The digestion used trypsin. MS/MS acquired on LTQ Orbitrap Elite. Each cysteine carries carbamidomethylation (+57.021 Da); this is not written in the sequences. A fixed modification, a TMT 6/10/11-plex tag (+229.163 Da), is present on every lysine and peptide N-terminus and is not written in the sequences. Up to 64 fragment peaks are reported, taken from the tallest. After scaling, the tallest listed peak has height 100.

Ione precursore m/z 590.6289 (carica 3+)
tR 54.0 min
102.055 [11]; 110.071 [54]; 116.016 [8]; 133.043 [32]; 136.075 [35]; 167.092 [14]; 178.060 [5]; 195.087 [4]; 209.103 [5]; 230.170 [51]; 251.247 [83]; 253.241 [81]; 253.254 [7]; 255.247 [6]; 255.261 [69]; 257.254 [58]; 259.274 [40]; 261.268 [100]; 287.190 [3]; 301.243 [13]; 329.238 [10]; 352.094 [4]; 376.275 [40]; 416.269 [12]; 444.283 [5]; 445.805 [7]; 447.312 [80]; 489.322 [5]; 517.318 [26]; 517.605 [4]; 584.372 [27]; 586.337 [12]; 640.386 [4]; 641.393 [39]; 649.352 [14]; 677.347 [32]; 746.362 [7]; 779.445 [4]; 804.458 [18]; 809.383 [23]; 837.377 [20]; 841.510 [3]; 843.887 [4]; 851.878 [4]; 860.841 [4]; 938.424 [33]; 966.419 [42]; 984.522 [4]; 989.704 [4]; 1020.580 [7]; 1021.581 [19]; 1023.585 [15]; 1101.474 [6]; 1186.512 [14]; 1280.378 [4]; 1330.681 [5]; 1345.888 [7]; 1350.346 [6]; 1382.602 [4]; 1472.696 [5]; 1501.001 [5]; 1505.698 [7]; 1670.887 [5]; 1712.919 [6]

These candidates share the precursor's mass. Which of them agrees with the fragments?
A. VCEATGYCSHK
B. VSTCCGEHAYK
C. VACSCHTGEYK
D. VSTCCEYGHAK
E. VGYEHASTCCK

VSTCCEYGHAK, choice D. Matched ions (b and y): 2 for A, 6 for B, 2 for C, 12 for D and 2 for E.

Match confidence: 99%
Ions assigned:
- 102.055: imm. E
- 110.071: imm. H
- 133.043: imm. C(cam)
- 136.075: imm. Y
- 230.170: intact tag
- 301.243: a1
- 329.238: b1
- 376.275: y1
- 416.269: b2
- 447.312: y2
- 489.322: a3
- 517.318: b3
- 584.372: y3
- 641.393: y4
- 649.352: a4
- 677.347: b4
- 804.458: y5
- 809.383: a5
- 837.377: b5
- 938.424: a6
- 966.419: b6
- 1186.512: b8